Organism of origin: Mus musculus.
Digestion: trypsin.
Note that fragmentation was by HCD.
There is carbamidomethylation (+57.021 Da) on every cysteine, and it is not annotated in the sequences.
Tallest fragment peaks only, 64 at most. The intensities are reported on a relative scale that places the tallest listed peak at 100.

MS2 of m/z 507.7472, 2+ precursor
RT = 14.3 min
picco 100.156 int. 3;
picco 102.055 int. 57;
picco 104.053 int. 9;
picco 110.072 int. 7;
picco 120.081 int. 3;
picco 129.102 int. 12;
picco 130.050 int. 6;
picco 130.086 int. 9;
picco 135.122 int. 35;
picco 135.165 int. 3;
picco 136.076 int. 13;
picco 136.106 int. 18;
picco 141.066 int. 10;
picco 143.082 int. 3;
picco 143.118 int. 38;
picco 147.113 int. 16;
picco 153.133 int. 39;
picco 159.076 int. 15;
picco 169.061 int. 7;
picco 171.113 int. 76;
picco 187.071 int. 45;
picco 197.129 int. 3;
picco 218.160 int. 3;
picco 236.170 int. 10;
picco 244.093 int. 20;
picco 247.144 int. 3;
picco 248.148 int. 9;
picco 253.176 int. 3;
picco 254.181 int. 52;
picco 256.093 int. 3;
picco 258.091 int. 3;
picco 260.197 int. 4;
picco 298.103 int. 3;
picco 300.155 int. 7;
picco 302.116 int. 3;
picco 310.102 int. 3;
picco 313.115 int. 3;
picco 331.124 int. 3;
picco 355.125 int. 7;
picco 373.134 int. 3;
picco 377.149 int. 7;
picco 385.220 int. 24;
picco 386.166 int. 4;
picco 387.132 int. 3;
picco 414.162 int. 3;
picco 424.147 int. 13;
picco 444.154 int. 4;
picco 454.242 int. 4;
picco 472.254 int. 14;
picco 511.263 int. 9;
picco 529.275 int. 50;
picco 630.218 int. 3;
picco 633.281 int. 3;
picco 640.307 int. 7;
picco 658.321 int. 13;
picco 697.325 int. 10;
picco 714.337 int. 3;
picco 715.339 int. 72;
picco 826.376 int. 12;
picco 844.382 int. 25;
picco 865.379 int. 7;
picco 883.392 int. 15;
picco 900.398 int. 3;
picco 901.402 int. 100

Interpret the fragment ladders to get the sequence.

Charge 2+ and m/z 507.7472 put the neutral mass of the precursor at 1013.480 Da.

We read the y series from the C-terminus, starting from water plus a proton (19.018):
y1 153.133: +134.115 = K(+6.02)
y2 254.181: +101.048 = T
y3 385.220: +131.039 = M
y4 472.254: +87.034 = S
y5 529.275: +57.021 = G
y6 658.321: +129.046 = E
y7 715.339: +57.018 = G
y8 844.382: +129.043 = E
y9 901.402: +57.020 = G
From the last y ion to the intact peptide (MH+): 113.09 = L/I

b ladder, starting at 1.007 for a proton, read from the N-terminus:
b2 171.113: +170.106 = a gap that fits A + V, or G + L/I (order open)
b3 300.155: +129.042 = E

The spectrum is assigned to LGEGEGSMTK(+6.02), calculated mass 1013.479 Da. The mass differences alone cannot distinguish L from I.

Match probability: 99%
Labelled peaks:
  102.055 immonium E
  104.053 immonium M
  135.122 y1-H2O
  136.106 y1-NH3
  143.118 a2
  153.133 y1
  159.076 int(GE-CO)
  169.061 int(GE-H2O)
  171.113 b2
  187.071 int(GE)
  236.170 y2-H2O
  244.093 int(GEG)
  254.181 y2
  300.155 b3
  331.124 int(GEGS)
  373.134 int(GEGE)
  377.149 int(GSMT)
  385.220 y3
  454.242 y4-H2O
  472.254 y4
  511.263 y5-H2O
  529.275 y5
  640.307 y6-H2O
  658.321 y6
  697.325 y7-H2O
  715.339 y7
  826.376 y8-H2O
  844.382 y8
  883.392 y9-H2O
  901.402 y9